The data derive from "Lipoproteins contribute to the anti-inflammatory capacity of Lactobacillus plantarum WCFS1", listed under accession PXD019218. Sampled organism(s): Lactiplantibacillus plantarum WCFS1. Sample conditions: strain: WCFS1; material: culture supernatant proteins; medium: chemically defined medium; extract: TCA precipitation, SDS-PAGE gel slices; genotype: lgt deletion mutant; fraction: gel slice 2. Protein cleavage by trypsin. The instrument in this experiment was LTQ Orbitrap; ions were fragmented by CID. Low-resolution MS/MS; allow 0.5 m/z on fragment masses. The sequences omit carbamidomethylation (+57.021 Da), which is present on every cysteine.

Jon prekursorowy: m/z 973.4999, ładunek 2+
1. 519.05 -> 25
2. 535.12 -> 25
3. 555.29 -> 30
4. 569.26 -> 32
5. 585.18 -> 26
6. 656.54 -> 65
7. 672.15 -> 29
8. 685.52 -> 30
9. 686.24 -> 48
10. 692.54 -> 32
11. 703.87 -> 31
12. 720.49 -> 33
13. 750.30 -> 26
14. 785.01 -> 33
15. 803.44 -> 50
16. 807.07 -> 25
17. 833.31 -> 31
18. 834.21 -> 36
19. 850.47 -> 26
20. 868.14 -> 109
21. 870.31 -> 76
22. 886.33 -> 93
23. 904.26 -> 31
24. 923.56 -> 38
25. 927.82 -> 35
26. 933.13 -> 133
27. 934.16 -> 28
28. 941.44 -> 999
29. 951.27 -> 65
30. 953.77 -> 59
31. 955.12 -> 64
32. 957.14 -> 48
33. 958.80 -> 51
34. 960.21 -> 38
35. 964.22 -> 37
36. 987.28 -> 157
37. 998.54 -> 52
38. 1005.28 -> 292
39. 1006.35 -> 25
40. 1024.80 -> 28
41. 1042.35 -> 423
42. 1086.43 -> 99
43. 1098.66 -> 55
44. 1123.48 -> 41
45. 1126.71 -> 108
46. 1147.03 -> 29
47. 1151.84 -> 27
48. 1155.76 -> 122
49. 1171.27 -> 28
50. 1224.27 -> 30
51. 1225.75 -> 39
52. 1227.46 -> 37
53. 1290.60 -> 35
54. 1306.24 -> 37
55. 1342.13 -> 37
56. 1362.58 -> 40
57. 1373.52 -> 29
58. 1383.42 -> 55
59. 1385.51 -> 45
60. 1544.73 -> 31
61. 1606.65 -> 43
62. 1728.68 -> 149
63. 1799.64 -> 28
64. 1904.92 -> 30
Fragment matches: b_9-H2O 886.33; b_9 904.26; y_9 941.44; b_10-H2O 987.28; b_10 1005.28; b_10 M+1 1006.35; y_10 1042.35; y_11 1155.76; b_13 1290.60; b_17 1728.68; b_18 1799.64
Candidates, best first:
* TTVSESDALTPSTPNQVAK	strong
Mods: none | Monoisotopic mass: 1944.9640 Da | Matched intensity: 50% | Protein: Cell surface protein, LPXTG-motif cell wall anchor (wapA, F9US93) | Observed mass: 1944.985 Da